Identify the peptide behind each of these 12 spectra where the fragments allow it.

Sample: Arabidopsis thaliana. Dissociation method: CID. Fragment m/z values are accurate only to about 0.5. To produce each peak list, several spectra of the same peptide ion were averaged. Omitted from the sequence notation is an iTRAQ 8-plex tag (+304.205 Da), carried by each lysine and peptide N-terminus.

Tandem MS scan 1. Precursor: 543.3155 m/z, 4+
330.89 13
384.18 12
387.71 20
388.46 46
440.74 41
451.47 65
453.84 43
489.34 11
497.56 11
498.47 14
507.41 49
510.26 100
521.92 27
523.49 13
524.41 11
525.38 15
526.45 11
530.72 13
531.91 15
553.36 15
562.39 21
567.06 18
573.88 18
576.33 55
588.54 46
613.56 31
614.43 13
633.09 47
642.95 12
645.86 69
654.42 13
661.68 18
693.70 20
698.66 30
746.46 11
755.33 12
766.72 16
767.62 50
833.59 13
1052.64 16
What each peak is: 451.47 (y1 +K); 661.68 (y3 +PL); 388.46 (y4++ +N); 453.84 (y5++ +M); 588.54 (y8++ +GVI); 645.86 (y9++ +D); 654.42 (b3 +EYG); 767.62 (b4 +L); 1052.64 (b7 +IDG); 576.33 (b8++ +V); 633.09 (b9++ +I); 698.66 (b10++ +M); 693.70 (y10-H2O++)
Peptide call: EYGLIDGVIMNPLK (near certain)

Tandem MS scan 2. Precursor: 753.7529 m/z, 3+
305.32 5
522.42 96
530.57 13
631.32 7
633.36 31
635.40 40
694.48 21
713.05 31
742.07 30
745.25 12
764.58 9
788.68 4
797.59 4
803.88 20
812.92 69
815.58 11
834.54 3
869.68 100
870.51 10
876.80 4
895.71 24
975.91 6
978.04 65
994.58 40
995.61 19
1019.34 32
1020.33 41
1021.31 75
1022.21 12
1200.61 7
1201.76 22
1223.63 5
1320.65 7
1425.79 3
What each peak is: 522.42 (y2 +AK); 635.40 (y3 +L); 764.58 (y4 +E); 633.36 (y10++); 694.48 (b3 +IIY); 895.71 (b6 +GGS); 994.58 (b7 +V); 1223.63 (b10 +N(+0.98)GG); 713.05 (b12++ +NS); 812.92 (b14++ +AE); 869.68 (b15++ +L); 1320.65 (b11-NH3); 803.88 (b14-H2O++); 995.61 (b7 isotope)
Peptide call: IIYGGSVN(+0.98)GGNSAELAK (likely) / IIYGGSVNGGN(+0.98)SAELAK (long shot)

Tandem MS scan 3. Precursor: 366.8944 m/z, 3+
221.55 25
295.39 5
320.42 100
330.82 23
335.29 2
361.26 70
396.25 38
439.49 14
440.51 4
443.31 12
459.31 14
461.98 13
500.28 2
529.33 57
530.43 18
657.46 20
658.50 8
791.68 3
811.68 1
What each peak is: 529.33 (y5); 657.46 (y6 +Q); 811.68 (b5); 221.55 (b1++ or y4-NH3++); 361.26 (precursor-H2O+++); 530.43 (y5 isotope); 658.50 (y6 isotope)
Peptide call: HQAVALR (very likely)

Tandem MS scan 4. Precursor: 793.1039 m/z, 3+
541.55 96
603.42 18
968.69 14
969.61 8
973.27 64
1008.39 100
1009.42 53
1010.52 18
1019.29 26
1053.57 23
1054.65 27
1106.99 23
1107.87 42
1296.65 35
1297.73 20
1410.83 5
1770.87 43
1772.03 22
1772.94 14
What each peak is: 968.69 (y5); 541.55 (y6++ +L); 973.27 (y14++); 603.42 (b3 +QGL); 1053.57 (b7); 1296.65 (b9 +QD); 1770.87 (b13); 969.61 (y5 isotope); 1297.73 (b9 isotope); 1772.03 (b13 isotope)
Peptide call: QGLFTSDQDLFVDKR (very likely)

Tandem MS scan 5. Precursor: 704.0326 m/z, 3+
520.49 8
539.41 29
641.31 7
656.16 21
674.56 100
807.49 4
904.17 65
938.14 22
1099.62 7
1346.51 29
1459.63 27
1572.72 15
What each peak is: 1346.51 (b9); 1459.63 (b10 +I); 1572.72 (b11 +L); 520.49 (y2-H2O)
Peptide call: EADFTTDDM(+15.99)ILSK (very likely)

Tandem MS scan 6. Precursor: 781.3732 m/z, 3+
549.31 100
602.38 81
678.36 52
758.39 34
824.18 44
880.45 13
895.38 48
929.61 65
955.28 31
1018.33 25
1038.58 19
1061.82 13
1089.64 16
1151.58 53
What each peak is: 602.38 (y6); 880.45 (y8 +YD); 1151.58 (y11 +DVG); 955.28 (y17++); 549.31 (b2 +ED); 678.36 (b3 +E)
Peptide call: EDEERLDDVGYDDVGGVR (very likely)

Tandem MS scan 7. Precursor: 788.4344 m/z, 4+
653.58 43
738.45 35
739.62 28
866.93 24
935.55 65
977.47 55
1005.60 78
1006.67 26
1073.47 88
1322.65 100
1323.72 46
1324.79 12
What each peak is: 738.45 (y4); 1005.60 (y7 +PGL); 866.93 (y10++ +FM(+15.99)K); 653.58 (y12+++ +EP); 935.55 (b6); 1322.65 (b9 +EEE); 1073.47 (b13++); 1006.67 (y7 isotope); 1323.72 (b9 isotope)
Peptide call: VGLDVFEEEPFM(+15.99)KPGLADTK (very likely)

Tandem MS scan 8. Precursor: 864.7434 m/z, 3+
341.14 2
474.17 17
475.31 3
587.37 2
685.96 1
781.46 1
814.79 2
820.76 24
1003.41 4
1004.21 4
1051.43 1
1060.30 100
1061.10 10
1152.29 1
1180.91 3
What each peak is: 474.17 (y5); 1003.41 (b15++); 1060.30 (b16++ +I); 1180.91 (b19++ +PSG); 475.31 (y5 isotope)
Peptide call: NNAGYPHNVVFDEDEIPSGVD (very likely)

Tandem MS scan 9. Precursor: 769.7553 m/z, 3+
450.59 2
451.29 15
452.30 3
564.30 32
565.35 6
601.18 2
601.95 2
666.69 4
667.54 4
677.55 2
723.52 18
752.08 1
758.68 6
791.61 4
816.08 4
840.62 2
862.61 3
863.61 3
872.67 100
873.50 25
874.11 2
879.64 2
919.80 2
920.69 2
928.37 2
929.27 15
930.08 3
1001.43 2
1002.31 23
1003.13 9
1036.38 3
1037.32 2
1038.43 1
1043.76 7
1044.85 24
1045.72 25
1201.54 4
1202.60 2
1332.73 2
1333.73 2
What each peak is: 451.29 (y1 +K); 564.30 (y2 +L); 677.55 (y3 +I); 791.61 (y4 +N); 862.61 (y5 +A); 1201.54 (b8); 666.69 (b9++ +M); 723.52 (b10++ +L); 816.08 (b12++ +AN); 872.67 (b13++ +I); 929.27 (b14++ +L); 863.61 (b13-H2O++); 452.30 (y1 isotope); 565.35 (y2 isotope); 1202.60 (b8 isotope)
Peptide call: VGEDEFGYMLANILK (very likely)

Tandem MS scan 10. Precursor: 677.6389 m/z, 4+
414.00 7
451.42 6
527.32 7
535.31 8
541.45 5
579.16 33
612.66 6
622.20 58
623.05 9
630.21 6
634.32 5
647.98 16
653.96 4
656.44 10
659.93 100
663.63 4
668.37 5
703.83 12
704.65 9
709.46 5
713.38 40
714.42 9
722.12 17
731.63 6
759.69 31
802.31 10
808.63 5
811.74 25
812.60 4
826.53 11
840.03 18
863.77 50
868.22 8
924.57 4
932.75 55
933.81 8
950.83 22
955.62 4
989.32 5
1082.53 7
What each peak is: 668.37 (b6++); 703.83 (b7++ +A); 811.74 (b9++ +SQ); 868.22 (b10++ +L); 932.75 (b11++ +E); 989.32 (b12++ +L); 527.32 (y5-H2O); 656.44 (y6-H2O); 713.38 (y7-H2O); 826.53 (y8-H2O); 709.46 (a1); 950.83 (a3); 714.42 (y7-H2O isotope)
Peptide call: KQLEDIASQLELGEIQLAT (very likely)

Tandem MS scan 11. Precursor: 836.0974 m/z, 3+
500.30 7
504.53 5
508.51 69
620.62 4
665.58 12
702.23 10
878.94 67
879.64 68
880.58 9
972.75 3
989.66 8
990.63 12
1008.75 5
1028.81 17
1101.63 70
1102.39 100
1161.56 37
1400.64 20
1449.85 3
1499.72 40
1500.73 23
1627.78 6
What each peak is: 508.51 (y2 +GK); 879.64 (y5 +ELE); 504.53 (y6++ +Q); 1161.56 (b8); 665.58 (b10++ +PA); 1400.64 (b11 +A); 1499.72 (b12 +V); 1627.78 (b13 +Q); 878.94 (b14++ +E); 1028.81 (b17++ +LEG); 989.66 (y6-H2O); 990.63 (y6-NH3); 880.58 (y5 isotope); 1500.73 (b12 isotope)
Peptide call: GMFGM(+15.99)TTDPAAVQELEGK (toss-up) / GM(+15.99)FGMTTDPAAVQELEGK (toss-up)

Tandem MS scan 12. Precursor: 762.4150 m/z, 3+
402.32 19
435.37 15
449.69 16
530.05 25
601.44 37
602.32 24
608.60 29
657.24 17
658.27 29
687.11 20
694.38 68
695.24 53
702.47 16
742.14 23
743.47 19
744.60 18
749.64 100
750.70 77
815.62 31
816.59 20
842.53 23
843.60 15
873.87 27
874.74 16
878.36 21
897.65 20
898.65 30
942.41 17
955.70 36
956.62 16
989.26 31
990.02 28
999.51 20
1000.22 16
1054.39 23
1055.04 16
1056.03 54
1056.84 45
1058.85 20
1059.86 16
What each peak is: 402.32 (y3 +NLR); 898.65 (y8); 955.70 (y9 +G); 702.47 (b4); 815.62 (b5 +I); 1058.85 (b7 +GW); 694.38 (b11++); 878.36 (b15++); 1056.03 (b18++ +Q(+0.98)NL); 657.24 (b10-H2O++); 816.59 (b5 isotope); 956.62 (y9 isotope); 1059.86 (b7 isotope)
Peptide call: QIGVIGWGSQGPAQAQ(+0.98)NLR (toss-up) / QIGVIGWGSQGPAQ(+0.98)AQNLR (long shot) / QIGVIGWGSQGPAQAQN(+0.98)LR (long shot)